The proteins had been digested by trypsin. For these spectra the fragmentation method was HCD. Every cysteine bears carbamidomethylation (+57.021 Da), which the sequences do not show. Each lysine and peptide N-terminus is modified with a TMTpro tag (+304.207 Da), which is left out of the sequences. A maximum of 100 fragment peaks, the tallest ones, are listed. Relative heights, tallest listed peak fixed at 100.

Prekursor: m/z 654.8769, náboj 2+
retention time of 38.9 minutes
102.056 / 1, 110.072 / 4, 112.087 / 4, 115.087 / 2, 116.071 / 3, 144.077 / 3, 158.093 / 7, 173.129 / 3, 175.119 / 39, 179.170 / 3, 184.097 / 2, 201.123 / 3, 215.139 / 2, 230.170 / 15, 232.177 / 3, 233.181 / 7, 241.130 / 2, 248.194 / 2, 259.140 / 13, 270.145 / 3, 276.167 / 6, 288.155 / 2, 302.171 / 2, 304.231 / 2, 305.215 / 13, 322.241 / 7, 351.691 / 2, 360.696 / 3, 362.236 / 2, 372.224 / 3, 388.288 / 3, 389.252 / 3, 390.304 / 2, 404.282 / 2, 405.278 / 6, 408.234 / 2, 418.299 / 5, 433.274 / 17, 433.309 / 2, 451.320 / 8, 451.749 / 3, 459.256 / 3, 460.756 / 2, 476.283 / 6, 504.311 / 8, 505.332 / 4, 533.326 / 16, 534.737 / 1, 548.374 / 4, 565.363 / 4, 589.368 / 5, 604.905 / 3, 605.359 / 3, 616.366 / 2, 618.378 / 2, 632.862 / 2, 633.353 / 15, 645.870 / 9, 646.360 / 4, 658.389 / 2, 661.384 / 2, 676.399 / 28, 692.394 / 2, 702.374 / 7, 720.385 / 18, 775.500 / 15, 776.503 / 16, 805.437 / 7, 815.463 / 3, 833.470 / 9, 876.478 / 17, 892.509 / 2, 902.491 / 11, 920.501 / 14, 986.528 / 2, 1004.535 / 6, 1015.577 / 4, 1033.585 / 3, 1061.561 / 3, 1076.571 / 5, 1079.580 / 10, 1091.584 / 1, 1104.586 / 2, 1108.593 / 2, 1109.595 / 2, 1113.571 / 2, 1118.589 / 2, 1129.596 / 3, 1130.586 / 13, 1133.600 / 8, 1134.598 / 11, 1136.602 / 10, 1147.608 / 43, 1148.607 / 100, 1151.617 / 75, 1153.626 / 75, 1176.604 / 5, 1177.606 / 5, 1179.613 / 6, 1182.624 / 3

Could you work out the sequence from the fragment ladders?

A neutral mass of 1307.739 Da follows from the precursor at m/z 654.8769 with charge 2+.

With water plus a proton (19.018) as the starting point, the y ladder from the C-terminus reads:
y1 175.119: +156.101 = R
y2 276.167: +101.048 = T
y3 389.252: +113.085 = L/I
y4 476.283: +87.031 = S
y5 589.368: +113.085 = L/I
y6 676.399: +87.031 = S
y7 805.437: +129.038 = E
y8 876.478: +71.041 = A
Last y ion to whole peptide (MH+): 432.27 = Q with the terminal +304.21

The b series is read from the N-terminus and starts from a proton (1.007):
b1 433.274: +432.267 = Q with the terminal +304.21
b2 504.311: +71.037 = A
b3 633.353: +129.042 = E
b4 720.385: +87.032 = S
b5 833.470: +113.085 = L/I
b6 920.501: +87.031 = S
b7 1033.585: +113.084 = L/I
Taking water and the last b ion from MH+ leaves 257.15 = a gap that fits R + T (order open)

So the match is QAESLSLTR, and its mass works out to 1307.737 Da. These steps cannot tell L from I.

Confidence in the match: near certain, 99%
What each peak is:
102.056 imm E
112.087 imm R-NH3
158.093 y1-NH3
175.119 y1
259.140 y2-NH3
270.145 int SLS-H2O
276.167 y2
288.155 int SLS
302.171 int SLT
305.215 cleaved tag
372.224 y3-NH3
389.252 y3
405.278 a1
433.274 b1
459.256 y4-NH3
476.283 y4
504.311 b2
589.368 y5
605.359 a3
633.353 b3
645.870 prec-H2O++
646.360 prec-NH3++
658.389 y6-H2O
676.399 y6
692.394 a4
702.374 b4-H2O
720.385 b4
805.437 y7
815.463 b5-H2O
833.470 b5
876.478 y8
892.509 a6
902.491 b6-H2O
920.501 b6
1015.577 b7-H2O
1033.585 b7